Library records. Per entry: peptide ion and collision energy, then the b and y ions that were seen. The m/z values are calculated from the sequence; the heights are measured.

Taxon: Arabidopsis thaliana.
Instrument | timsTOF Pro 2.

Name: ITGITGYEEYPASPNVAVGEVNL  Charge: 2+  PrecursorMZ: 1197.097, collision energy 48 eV
345.21 54 y3
486.29 48 b5
531.28 49 y5
543.31 47 b6
630.35 25 y6
701.38 11 y7
706.38 21 b7
800.45 24 y8
835.42 98 b8
964.46 31 b9
1011.55 100 y10
1098.58 18 y11
1127.53 77 b10
1224.58 31 b11
1266.67 38 y13
1295.62 9 b12
1382.65 40 b13
1429.73 6 y14

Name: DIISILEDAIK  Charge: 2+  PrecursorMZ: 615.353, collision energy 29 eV
229.12 60 b2
331.23 27 y3
342.20 22 b3
429.23 51 b4
446.26 90 y4
575.30 74 y5
688.39 100 y6
801.47 43 y7
888.50 32 y8
1001.59 47 y9

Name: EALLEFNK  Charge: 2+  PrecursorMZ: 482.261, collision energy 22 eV
408.22 91 y3
537.27 59 y4
556.30 93 b5
650.35 100 y5
763.43 70 y6

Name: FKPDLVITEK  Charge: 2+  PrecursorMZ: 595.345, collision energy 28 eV
276.16 48 y2
276.17 100 b2
377.20 54 y3
490.29 77 y4
589.36 44 y5
601.33 54 b5
817.47 28 y7
914.52 90 y8
914.53 19 b8

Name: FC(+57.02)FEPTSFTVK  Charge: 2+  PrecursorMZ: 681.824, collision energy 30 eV
308.11 69 b2
347.23 93 y3
455.17 60 b3
584.22 73 b4
682.38 37 y6
779.43 55 y7
908.47 63 y8
1055.54 100 y9

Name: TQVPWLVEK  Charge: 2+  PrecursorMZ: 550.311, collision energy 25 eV
230.11 39 b2
276.16 37 y2
329.18 23 b3
488.31 29 y4
674.39 34 y5
725.40 38 b6
771.44 100 y6
824.47 5 b7
870.51 27 y7
953.51 30 b8

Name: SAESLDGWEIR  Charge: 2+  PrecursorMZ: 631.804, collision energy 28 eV
288.12 67 b3
375.15 59 b4
417.25 34 y3
488.24 46 b5
603.32 69 y4
660.35 69 y5
775.37 100 y6
888.46 75 y7
975.49 83 y8
1104.53 14 y9

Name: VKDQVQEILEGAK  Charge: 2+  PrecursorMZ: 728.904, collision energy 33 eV
471.26 100 b4
517.30 24 y5
630.38 53 y6
698.38 62 b6
759.42 83 y7
827.43 53 b7
887.48 40 y8
986.55 47 y9
1229.64 23 y11

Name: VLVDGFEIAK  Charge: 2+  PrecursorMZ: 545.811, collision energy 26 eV
331.23 70 y3
427.26 42 b4
460.28 76 y4
607.34 61 y5
664.37 100 y6
779.39 67 y7
878.46 88 y8
991.55 51 y9

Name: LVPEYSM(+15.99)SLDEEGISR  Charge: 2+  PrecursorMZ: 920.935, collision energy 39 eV
432.26 60 y4
602.32 69 b5
690.34 36 y6
805.37 100 y7
1005.48 55 y9
1036.50 59 b9
1152.52 45 y10
1239.55 73 y11
1402.62 60 y12

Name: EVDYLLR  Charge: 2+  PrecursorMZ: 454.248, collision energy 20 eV
288.20 21 y2
401.29 12 y3
564.35 32 y4
679.38 100 y5
778.45 46 y6

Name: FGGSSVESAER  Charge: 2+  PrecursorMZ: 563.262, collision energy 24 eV
262.12 80 b3
462.23 83 y4
591.27 78 y5
690.34 69 y6
777.37 61 y7
864.41 53 y8
978.45 100 y10

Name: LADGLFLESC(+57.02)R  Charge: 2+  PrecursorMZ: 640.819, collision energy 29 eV
422.18 81 y3
470.26 67 b5
551.22 92 y4
664.31 20 y5
730.41 100 b7
811.38 56 y6
924.46 60 y7
1096.51 70 y9

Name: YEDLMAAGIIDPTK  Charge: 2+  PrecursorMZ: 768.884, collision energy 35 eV
345.21 100 y3
408.14 57 b3
460.24 69 y4
521.22 63 b4
573.32 53 y5
652.26 58 b5
686.41 62 y6
743.43 90 y7
814.47 91 y8
885.50 56 y9
964.44 26 b9
1016.54 72 y10
1244.66 8 y12
1373.70 31 y13